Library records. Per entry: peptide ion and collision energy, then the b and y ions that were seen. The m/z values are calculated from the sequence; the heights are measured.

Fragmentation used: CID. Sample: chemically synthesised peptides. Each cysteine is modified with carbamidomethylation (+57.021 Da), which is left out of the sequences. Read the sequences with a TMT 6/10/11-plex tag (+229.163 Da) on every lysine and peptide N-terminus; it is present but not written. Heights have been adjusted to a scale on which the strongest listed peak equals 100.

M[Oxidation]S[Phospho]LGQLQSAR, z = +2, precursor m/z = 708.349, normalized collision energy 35
246.156 4 y2
333.188 21 y3
377.206 17 b1
461.247 22 y4
544.204 11 b2
574.331 26 y5
657.288 6 b3
702.389 3 y6
714.310 3 b4
759.411 68 y7
842.368 21 b5
872.495 100 y8
955.452 17 b6
1039.493 14 y9
1083.511 20 b7
1170.543 2 b8
1241.580 6 b9

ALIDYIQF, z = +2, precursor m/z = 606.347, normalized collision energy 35
294.145 33 y2
407.229 5 y3
527.375 10 b3
570.292 5 y4
642.402 15 b4
685.319 3 y5
805.466 100 b5
918.550 100 b6
1046.608 12 b7

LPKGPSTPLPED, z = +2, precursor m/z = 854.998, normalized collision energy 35
343.254 11 b1
360.140 19 y3
519.839 3 b6^2+
570.277 23 y5
671.325 2 y6
675.431 100 b9^2+
683.874 8 y11^2+
723.958 3 b10^2+
788.479 42 b11^2+
797.565 25 b3
912.431 2 y9
1038.671 3 b6
1139.719 21 b7
1349.856 21 b9
1366.742 22 y11

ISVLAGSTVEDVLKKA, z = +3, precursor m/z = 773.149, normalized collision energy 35
343.254 18 b1
402.789 7 y3^2+
430.286 22 b2
447.313 18 y2
459.331 7 y4^2+
508.865 89 y5^2+
529.355 29 b3
566.379 18 y6^2+
630.900 12 y7^2+
642.439 40 b4
680.434 7 y8^2+
713.476 32 b5
730.958 6 y9^2+
774.474 1 y10^2+
802.985 30 y11^2+
804.571 28 y3
838.503 53 y12^2+
857.529 10 b7
895.045 33 y13^2+
917.655 25 y4
936.066 19 b14^2+
944.580 19 y14^2+
958.577 7 b8
988.096 100 y15^2+
1016.723 13 y5
1057.646 5 b9
1131.750 11 y6
1186.688 8 b10
1260.793 13 y7
1301.715 35 b11
1359.861 4 y8
1400.783 4 b12
1460.909 2 y9
1513.867 3 b13
1547.941 1 y10
1604.962 3 y11
1676.000 2 y12